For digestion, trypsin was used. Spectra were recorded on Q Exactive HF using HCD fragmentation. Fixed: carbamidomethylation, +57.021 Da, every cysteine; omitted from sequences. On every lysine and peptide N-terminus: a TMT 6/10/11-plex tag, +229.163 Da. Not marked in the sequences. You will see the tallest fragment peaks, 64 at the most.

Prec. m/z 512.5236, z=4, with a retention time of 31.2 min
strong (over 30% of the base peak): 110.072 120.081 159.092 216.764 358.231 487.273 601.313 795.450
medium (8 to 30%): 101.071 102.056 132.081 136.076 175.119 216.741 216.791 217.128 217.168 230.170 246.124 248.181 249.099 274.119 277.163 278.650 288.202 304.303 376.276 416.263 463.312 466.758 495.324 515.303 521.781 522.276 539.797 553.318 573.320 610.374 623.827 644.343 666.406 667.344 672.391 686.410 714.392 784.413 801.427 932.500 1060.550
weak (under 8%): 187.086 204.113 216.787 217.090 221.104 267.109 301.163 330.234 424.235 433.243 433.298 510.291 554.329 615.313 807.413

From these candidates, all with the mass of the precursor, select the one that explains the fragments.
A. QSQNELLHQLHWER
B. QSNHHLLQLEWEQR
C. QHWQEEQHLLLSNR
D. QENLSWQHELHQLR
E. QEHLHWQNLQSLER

Answer: D, QENLSWQHELHQLR. Looking at matched b and y ions, we get 3 for A, 2 for B, 2 for C, 17 for D and 4 for E.

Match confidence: near certain, 99%
Interpreted peaks: 175.119 = y1, 288.202 = y2, 416.263 = y3, 553.318 = y4, 277.163 = y4^2+, 666.406 = y5, 795.450 = y6, 932.500 = y7, 466.758 = y7^2+, 1060.550 = y8, 623.827 = y9^2+, 667.344 = y10^2+, 358.231 = b1, 487.273 = b2, 601.313 = b3, 714.392 = b4, 801.427 = b5, 521.781 = y8-H2O^2+, 522.276 = y8-NH3^2+, 615.313 = y9-NH3^2+, 784.413 = b5-NH3, 807.413 = b11-H2O^2+, 330.234 = a1, 573.320 = a3, 246.124 = int. SW-CO, 249.099 = int. HE-H2O, 267.109 = int. HE, 274.119 = int. SW, 101.071 = imm Q, 102.056 = imm E, 110.072 = imm H, 159.092 = imm W, 230.170 = intact tag